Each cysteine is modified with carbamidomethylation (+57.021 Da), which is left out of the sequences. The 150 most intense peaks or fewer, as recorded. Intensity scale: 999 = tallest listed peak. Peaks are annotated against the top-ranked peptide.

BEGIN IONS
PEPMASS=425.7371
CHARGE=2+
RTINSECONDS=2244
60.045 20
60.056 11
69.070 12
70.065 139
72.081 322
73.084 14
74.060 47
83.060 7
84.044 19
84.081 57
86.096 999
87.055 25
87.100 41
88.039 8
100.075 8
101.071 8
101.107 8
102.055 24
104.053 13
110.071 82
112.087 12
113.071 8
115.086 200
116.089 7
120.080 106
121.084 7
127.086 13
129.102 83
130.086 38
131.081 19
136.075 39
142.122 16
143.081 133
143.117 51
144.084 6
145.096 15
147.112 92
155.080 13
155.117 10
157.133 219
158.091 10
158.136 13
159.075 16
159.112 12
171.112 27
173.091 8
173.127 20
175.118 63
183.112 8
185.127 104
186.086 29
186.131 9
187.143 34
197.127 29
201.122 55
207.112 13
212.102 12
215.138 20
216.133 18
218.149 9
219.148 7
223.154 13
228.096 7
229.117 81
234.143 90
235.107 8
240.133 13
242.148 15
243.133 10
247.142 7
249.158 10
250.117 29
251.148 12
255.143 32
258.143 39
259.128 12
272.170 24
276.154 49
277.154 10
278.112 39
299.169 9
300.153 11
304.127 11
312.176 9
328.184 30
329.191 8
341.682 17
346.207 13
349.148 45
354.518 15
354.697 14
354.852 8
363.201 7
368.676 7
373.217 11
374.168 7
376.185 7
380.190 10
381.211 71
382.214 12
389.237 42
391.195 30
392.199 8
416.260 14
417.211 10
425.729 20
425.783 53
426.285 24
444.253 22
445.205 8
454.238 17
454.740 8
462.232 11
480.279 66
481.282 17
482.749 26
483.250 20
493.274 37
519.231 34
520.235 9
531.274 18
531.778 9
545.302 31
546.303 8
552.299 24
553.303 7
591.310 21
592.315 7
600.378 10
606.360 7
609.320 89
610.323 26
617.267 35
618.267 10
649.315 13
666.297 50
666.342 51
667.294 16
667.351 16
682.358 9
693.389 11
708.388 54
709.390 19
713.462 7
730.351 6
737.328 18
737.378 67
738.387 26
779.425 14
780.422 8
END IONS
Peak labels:
147.112,y1
234.143,y2
381.211,y3
480.279,y4
609.320,y5
708.388,y6
354.697,y6^2
779.425,y7
143.081,b2
242.148,b3
129.102,y1-18
130.086,y1-17
216.133,y2-18
363.201,y3-18
591.310,y5-18
115.086,a2
300.153,internal AVE
328.184,internal VEV
376.185,internal EVF
60.045,Imm-S
72.081,Imm-V
84.044,Imm-E-18
84.081,Imm-K-17
101.107,Imm-K
102.055,Imm-E
120.080,Imm-F
73.084,Imm-V M+1
116.089,a2 M+1
121.084,Imm-F M+1
144.084,b2 M+1
329.191,internal VEV M+1
382.214,y3 M+1
481.282,y4 M+1
592.315,y5-18 M+1
610.323,y5 M+1
709.390,y6 M+1
780.422,y7 M+1
Matches:
1) AAVEVFSK (0.99)
Mods: none; Formula: C39H63N9O12; Precursor mass error: +0.0 ppm; Protein: Caspase-3 (CASP3, A0A671VEE6); Taxon: Sparus aurata; Stretches of unproven order: none

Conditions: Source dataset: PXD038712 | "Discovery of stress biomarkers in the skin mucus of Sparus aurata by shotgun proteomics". The sample was obtained from Sparus aurata. The sample: material: skin mucus; treatment: hypoxia. The digestion used trypsin. The instrument was Q Exactive.